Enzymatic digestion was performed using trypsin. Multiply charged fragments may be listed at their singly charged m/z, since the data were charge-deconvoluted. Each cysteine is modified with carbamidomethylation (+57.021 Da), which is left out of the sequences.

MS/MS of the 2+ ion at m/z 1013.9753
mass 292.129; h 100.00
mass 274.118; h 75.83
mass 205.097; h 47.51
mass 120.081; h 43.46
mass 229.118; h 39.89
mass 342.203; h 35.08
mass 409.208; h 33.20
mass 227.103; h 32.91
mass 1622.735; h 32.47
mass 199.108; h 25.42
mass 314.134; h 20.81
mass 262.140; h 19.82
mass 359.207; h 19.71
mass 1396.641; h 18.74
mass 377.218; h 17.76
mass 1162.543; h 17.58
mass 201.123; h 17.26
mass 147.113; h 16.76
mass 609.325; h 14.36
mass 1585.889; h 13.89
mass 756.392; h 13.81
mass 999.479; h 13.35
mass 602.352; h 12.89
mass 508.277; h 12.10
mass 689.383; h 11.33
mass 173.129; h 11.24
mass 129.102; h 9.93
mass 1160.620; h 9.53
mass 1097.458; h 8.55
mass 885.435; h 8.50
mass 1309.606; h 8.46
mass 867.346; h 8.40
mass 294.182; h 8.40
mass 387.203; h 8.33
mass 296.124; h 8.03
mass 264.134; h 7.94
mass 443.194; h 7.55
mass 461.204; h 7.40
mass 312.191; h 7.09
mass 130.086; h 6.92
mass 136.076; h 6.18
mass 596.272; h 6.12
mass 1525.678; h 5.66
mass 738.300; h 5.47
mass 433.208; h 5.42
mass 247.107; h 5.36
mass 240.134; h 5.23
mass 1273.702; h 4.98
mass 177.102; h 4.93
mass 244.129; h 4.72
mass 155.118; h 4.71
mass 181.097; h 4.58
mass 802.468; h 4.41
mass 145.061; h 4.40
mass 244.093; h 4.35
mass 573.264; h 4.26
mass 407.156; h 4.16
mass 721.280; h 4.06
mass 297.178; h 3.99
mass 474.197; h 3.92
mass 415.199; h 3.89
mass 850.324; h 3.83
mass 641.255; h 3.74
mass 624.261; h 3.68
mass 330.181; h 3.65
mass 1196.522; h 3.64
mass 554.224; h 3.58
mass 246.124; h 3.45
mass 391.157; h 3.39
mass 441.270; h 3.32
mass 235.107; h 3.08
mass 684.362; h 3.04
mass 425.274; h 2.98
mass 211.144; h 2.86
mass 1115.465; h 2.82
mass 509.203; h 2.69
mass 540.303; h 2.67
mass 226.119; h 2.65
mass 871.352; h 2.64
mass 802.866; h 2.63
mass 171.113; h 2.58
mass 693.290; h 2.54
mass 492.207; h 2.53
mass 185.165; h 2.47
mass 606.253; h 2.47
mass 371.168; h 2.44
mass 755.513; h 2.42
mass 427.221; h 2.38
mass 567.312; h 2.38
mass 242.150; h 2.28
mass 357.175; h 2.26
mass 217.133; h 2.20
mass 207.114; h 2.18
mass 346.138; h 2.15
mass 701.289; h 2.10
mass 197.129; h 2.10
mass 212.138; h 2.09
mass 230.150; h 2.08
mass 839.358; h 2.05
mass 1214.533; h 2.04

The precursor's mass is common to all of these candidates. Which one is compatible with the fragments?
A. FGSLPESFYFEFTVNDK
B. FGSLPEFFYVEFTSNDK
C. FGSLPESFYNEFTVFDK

Option: C; peptide: FGSLPESFYNEFTVFDK.

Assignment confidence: 0.99
Peak identities:
120.081: imm. F
129.102: y1-H2O
130.086: y1-NH3
136.076: imm. Y
145.061: int(GS)
147.113: y1
173.129: int(SL-CO)
177.102: a2
199.108: int(PE-CO)
201.123: int(SL)
205.097: b2
207.114: int(SF-CO)
211.144: int(LP)
227.103: int(PE)
235.107: int(SF)
244.093: int(NE)
244.129: y2-H2O
262.140: y2
264.134: a3
274.118: b3-H2O
292.129: b3
296.124: int(PES-H2O)
314.134: int(PES)
387.203: b4-H2O
407.156: int(YNE)
409.208: y3
427.221: int(SLPE)
461.204: int(PESF)
492.207: int(NEFT)
508.277: y4
554.224: int(FYNE)
573.264: y9-NH3²⁺
609.325: y5
756.392: y6
802.866: y13-H2O²⁺
885.435: y7
999.479: y8
1162.543: y9
1309.606: y10
1396.641: y11
1525.678: y12
1622.735: y13